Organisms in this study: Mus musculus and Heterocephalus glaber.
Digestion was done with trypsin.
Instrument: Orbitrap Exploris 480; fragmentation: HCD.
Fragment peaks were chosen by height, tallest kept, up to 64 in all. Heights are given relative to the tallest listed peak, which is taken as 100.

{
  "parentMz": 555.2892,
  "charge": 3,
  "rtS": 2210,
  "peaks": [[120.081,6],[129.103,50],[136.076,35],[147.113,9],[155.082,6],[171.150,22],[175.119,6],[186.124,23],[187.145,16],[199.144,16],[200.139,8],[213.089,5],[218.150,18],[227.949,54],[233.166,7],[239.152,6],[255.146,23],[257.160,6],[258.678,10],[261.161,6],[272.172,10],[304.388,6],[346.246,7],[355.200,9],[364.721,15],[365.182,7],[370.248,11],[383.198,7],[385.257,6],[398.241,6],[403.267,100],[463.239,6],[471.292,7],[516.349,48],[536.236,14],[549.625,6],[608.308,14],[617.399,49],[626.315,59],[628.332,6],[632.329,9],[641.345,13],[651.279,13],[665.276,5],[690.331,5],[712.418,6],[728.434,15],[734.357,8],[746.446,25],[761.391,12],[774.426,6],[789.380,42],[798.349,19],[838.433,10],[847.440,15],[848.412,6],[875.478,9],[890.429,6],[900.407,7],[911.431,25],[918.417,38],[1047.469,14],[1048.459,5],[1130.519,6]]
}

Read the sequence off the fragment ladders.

Precursor: m/z 555.2892; charge: 3+; neutral mass: 1662.846 Da.

y ions: C-terminus first, starting mass water plus a proton (19.018):
y1 147.113: +128.095 = K
y2 218.150: +71.037 = A
y3 346.246: +128.096 = K
y4 403.267: +57.021 = G
y5 516.349: +113.082 = L/I
y6 617.399: +101.050 = T
y7 746.446: +129.047 = E
y8 875.478: +129.032 = E
Gap from the last y ion to MH+: 788.38 = an open gap

Take a proton (1.007) as the start and read the b series from the N-terminus:
b(n) 383.198: +382.191 = an open gap
b(n) 626.315: +243.117 = maybe D + K, or G + W, or R + S; order not shown
b(n) 789.380: +163.065 = Y
b(n) 918.417: +129.037 = E
b(n) 1047.469: +129.052 = E

The steps fix [382.191][243.117]YEETLGKAK, where a mass stands for residues that they leave open. Any L could be I.

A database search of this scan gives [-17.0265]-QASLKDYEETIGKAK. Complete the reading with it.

- [-17.0265]-QASL: calculated 382.185, observed 382.191
- KD: calculated 243.122, observed 243.117
Whole peptide: calculated 1662.846 Da, measured 1662.846.

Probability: 99%
Labelled peaks: 147.11 = y1; 218.15 = y2; 346.25 = y3; 403.27 = y4; 516.35 = y5; 258.68 = y5++; 617.40 = y6; 746.45 = y7; 875.48 = y8; 641.35 = y11++; 383.20 = b4; 626.32 = b6; 789.38 = b7; 918.42 = b8; 1047.47 = b9; 129.10 = y1-H2O; 200.14 = y2-H2O; 385.26 = y4-H2O; 728.43 = y7-H2O; 364.72 = y7-H2O++; 632.33 = y11-H2O++; 365.18 = b4-H2O; 608.31 = b6-H2O; 900.41 = b8-H2O; 1130.52 = b10-H2O; 155.08 = a2; 355.20 = a4; 890.43 = a8; 186.12 = internal GK; 257.16 = internal GKA; 370.25 = internal IGKA; 536.24 = internal KDYE; 136.08 = imm. Y